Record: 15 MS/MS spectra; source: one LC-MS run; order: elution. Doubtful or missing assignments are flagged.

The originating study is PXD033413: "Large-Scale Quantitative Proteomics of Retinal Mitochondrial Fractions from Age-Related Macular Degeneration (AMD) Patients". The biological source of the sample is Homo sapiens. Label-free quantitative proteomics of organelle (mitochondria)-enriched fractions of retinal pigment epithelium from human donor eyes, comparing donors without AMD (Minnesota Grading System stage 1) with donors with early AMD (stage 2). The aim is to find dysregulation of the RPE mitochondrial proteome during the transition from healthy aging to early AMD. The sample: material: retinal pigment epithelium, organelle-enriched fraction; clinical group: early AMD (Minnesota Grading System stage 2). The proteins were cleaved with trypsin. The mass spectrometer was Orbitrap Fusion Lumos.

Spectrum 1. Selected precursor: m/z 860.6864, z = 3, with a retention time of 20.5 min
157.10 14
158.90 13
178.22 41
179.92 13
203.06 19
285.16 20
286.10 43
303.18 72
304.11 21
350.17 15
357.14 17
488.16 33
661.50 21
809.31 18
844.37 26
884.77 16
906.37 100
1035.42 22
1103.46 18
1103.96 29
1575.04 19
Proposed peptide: SDTATGGESAGHATSSQEPSGC(+57.02)SDQR, probability 0.90
Assignments:
mz,ion
906.37,y8
303.18,y2
286.10,b3-H2O
1103.96,y22++ isotope
1035.42,y9
304.11,b3
203.06,b2
1103.46,y22++
809.31,y7
357.14,b4-H2O

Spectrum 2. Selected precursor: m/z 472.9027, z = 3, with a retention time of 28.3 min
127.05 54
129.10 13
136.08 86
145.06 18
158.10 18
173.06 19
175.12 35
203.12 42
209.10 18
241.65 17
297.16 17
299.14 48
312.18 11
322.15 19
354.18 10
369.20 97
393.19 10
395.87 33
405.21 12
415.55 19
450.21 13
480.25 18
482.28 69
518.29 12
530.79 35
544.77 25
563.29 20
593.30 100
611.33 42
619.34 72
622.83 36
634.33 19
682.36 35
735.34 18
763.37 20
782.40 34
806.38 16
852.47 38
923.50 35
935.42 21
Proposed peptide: GDP(+15.99)AHAGLAELGHR, probability 0.75; else none of these, probability 0.25
Assignments:
mz,ion
369.20,y3
482.28,y4
611.33,y5
852.47,y8
622.83,y12++
530.79,y10++
923.50,y9
175.12,y1
682.36,y6
935.42,b10
563.29,internal P(+15.99)AHAGL
415.55,y12+++
173.06,b2
322.15,internal P(+15.99)AH
735.34,b8
209.10,internal AH
145.06,a2
241.65,y4++
297.16,y5-H2O++
806.38,b9
450.21,internal P(+15.99)AHAG
312.18,y2
393.19,internal P(+15.99)AHA

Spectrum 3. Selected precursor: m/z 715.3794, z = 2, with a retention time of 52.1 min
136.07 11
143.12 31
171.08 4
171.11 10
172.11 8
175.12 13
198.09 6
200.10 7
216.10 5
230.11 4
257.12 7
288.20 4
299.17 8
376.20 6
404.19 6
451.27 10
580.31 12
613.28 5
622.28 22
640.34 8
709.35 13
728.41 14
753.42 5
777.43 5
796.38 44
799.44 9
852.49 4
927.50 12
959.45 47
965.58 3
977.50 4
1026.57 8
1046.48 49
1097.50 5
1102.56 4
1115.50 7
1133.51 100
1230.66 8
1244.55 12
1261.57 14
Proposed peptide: GAAGFVQAPLSQQR, probability 0.99
Assignments:
mz,ion
728.41,y6
175.12,y1
927.50,y8
799.44,y7
172.11,a3
1026.57,y9
1230.66,y11
257.12,b4
200.10,b3
376.20,a5
404.19,b5

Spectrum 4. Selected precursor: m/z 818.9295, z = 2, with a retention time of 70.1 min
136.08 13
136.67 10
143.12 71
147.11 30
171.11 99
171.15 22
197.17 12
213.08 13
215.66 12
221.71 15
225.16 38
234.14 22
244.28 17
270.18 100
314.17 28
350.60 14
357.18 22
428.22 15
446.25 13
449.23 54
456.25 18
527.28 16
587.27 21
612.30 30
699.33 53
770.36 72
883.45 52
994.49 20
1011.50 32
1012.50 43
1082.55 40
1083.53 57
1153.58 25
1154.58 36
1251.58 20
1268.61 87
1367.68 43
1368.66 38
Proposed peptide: AVVVN(+0.98)AAQLASYSQSK, probability 0.90; else AVVVNAAQ(+0.98)LASYSQSK, probability 0.10
The doubt is over which residue is modified.
Assignments (top candidate):
mz,ion
270.18,b3
171.11,b2
1268.61,y12
770.36,y7
143.12,a2
449.23,y4
699.33,y6
883.45,y8
1367.68,y13
1082.55,y10
1011.50,y9
612.30,y5
147.11,y1
314.17,internal VVN(+0.98)
1153.58,y11
357.18,internal VN(+0.98)AA
234.14,y2
1251.58,y12-NH3
994.49,y9-NH3
136.08,immonium Y

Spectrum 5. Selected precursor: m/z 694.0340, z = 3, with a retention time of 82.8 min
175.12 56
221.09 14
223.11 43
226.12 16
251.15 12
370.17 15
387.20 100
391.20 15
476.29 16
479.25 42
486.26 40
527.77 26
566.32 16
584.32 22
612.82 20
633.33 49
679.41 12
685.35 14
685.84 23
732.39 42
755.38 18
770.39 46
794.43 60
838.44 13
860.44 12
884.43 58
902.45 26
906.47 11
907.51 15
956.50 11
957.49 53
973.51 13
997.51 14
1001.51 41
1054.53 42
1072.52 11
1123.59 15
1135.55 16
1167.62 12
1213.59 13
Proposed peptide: LHTTLLDITDPQSVQ(+0.98)QAAK, probability 0.55; else LHTTLLDITDPQSVQQ(+0.98)AAK, probability 0.40
The doubt is over which residue is modified.
Assignments (top candidate):
mz,ion
794.43,b7
957.49,y9
732.39,y7
479.25,y9++
566.32,b5
907.51,b8
1123.59,b10
679.41,b6
251.15,b2
860.44,y8
1072.52,y10
906.47,y17-H2O++

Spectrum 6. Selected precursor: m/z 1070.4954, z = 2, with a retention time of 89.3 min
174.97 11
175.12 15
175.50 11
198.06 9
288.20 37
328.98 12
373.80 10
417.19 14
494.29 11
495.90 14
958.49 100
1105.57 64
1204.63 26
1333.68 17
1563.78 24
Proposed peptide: SDTLC(+57.02)TEEVFPTAGAGTDLR, probability 0.90
Assignments:
mz,ion
958.49,y10
1105.57,y11
288.20,y2
1204.63,y12
1563.78,y15
1333.68,y13
175.12,y1
417.19,b4

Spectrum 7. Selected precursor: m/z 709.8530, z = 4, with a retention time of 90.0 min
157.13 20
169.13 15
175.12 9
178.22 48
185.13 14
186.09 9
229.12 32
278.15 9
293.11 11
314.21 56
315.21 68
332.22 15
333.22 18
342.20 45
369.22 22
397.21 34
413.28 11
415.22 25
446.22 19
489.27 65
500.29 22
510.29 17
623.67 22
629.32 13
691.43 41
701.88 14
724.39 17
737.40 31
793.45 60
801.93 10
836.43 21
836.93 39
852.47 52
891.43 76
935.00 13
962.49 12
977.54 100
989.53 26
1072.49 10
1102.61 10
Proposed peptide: LAT(-18.01)MMVQGQEYEAGGSVIHPLNLHMK, probability 0.30; else none of these, probability 0.70
Assignments:
mz,ion
852.47,y7
737.40,y14++
989.53,y8
157.13,a2
701.88,y13++
185.13,b2
629.32,b6
801.93,y15++
1102.61,y9
278.15,y2

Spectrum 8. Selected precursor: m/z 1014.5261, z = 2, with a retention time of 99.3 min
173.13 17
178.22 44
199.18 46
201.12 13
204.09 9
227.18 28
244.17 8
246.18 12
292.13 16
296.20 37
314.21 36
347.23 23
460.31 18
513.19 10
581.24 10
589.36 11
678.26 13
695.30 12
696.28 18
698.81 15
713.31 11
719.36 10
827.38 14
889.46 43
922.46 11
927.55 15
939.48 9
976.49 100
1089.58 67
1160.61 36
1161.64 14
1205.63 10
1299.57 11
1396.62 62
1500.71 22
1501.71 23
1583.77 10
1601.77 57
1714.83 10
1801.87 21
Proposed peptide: LISLTD(-18.01)ENALSGNEELTVK, probability 0.75; else LISLTDE(-18.01)NALSGNEELTVK, probability 0.15; else none of these, probability 0.10
The doubt is over which residue is modified.
Assignments (top candidate):
mz,ion
976.49,y9
1089.58,y10
1601.77,y15
199.18,a2
889.46,y8
296.20,b3-H2O
1160.61,y11
314.21,b3
227.18,b2
347.23,y3
1501.71,y14 isotope
1500.71,y14
1801.87,y17
460.31,y4
173.13,internal IS-CO
201.12,internal IS
246.18,y2
589.36,y5
922.46,b9-NH3
1583.77,y15-H2O
1714.83,y16
939.48,b9

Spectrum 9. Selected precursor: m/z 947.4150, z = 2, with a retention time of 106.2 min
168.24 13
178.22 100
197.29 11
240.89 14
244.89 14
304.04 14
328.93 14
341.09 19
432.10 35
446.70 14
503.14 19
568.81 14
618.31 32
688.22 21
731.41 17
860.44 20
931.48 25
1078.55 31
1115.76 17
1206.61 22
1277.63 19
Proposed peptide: C(+39.99)C(+57.02)QANAQFAEISENLR, probability 0.90
Assignments:
mz,ion
432.10,b3
618.31,y5
1078.55,y9
931.48,y8
1206.61,y10
688.22,b6
860.44,y7
1277.63,y11
503.14,b4
731.41,y6
304.04,b2

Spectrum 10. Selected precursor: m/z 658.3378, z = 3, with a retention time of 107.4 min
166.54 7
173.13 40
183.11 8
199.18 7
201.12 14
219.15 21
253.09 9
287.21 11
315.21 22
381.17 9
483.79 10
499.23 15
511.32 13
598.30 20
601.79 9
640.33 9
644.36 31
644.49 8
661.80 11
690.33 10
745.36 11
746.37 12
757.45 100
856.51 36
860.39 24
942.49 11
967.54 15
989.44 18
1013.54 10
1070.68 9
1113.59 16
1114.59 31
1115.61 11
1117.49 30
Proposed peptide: FVDHVFDEQVID(-18.01)SLTVK, probability 0.40; else FVDHVFDEQVIDSLT(-18.01)VK, probability 0.25; else FVDHVFDEQVIDS(-18.01)LTVK, probability 0.20; else none of these, probability 0.15
The doubt is over which residue is modified.
Assignments (top candidate):
mz,ion
757.45,y7
173.13,internal SL-CO
856.51,y8
644.36,y6
1117.49,b9
860.39,b7
219.15,a2
598.30,b5
989.44,b8
967.54,y9-NH3
499.23,b4
201.12,internal SL
745.36,b6
483.79,y9-H2O++
253.09,internal DH
183.11,internal SL-H2O

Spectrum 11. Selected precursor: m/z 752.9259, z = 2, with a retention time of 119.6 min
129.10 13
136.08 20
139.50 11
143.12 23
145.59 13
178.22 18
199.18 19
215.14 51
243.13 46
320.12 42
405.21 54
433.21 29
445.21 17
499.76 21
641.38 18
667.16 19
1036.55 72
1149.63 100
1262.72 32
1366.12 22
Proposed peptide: ELLLD(-18.01)GGALQALGPR, probability 0.35; else none of these, probability 0.65
Assignments:
mz,ion
1149.63,y12
1036.55,y11
215.14,a2
243.13,b2
1262.72,y13
641.38,y6

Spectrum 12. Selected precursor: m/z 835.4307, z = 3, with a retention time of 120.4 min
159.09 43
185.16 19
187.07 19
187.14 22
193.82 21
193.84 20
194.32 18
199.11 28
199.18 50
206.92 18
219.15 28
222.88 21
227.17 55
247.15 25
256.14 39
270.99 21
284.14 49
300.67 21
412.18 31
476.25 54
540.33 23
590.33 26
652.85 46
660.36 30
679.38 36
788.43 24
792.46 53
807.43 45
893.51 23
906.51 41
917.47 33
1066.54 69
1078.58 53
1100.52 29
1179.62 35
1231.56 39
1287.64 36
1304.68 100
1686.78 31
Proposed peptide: FVSQIAAAEPWPENATLYQQLK, probability 0.90
Assignments:
mz,ion
1304.68,y11
1078.58,y9
792.46,y6
652.85,y11++
159.09,immonium W
679.38,y5
917.47,b9
412.18,internal PENA
219.15,a2
247.15,b2
788.43,b8
893.51,y7

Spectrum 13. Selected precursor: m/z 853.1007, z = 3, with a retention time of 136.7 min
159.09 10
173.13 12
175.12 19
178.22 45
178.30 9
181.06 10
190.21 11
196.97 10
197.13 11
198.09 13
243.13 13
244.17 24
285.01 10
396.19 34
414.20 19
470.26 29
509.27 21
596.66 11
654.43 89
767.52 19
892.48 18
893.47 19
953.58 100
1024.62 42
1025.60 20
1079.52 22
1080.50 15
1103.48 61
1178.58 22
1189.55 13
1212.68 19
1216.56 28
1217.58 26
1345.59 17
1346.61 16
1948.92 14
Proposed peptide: TFSHELSD(-18.01)FGLESTAGEIPVVAIR, probability 0.15; else T(-18.01)FSHELSDFGLESTAGEIPVVAIR, probability 0.05; else TFSHELS(-18.01)DFGLESTAGEIPVVAIR, probability 0.05; else TFS(-18.01)HELSDFGLESTAGEIPVVAIR, probability 0.05; else none of these, probability 0.70
The doubt is over which residue is modified.
Assignments (top candidate):
mz,ion
953.58,y9
654.43,y6
1103.48,b10
1024.62,y10
1216.56,b11
175.12,y1
1212.68,y12
767.52,y7
1345.59,b12
243.13,internal EL
197.13,internal PV

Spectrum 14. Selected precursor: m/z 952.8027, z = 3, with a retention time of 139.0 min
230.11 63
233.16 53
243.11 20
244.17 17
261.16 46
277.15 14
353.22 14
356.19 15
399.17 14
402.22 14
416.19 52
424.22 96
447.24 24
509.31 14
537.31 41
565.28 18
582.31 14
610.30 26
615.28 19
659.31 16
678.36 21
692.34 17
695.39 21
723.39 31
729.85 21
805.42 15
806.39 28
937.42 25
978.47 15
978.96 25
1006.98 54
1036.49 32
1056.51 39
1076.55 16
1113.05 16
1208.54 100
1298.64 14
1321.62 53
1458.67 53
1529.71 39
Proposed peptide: LFENQLVGPESIAHIGDVMFTGTAD(-18.01)GR, probability 0.45; else LFENQLVGPESIAHIGDVMFT(-18.01)GTADGR, probability 0.20; else LFENQLVGPESIAHIGDVMFTGT(-18.01)ADGR, probability 0.20
The doubt is over which residue is modified.
Assignments (top candidate):
mz,ion
1208.54,y12
230.11,internal GTA
1006.98,y20++
233.16,a2
1321.62,y13
1458.67,y14
261.16,b2
1056.51,y21++
1529.71,y15
1036.49,y10
806.39,y8
937.42,y9
729.85,y14++
243.11,internal NQ
615.28,b5-NH3
659.31,y7
1113.05,y22++
978.47,y19++
356.19,internal NQL
1298.64,y25++

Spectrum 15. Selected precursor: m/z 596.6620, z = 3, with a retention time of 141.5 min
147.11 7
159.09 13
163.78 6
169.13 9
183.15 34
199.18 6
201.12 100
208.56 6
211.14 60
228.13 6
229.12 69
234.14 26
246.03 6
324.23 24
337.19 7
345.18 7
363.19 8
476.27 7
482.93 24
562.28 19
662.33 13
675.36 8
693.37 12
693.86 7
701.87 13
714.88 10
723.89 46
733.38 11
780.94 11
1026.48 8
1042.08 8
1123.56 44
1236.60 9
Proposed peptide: unassigned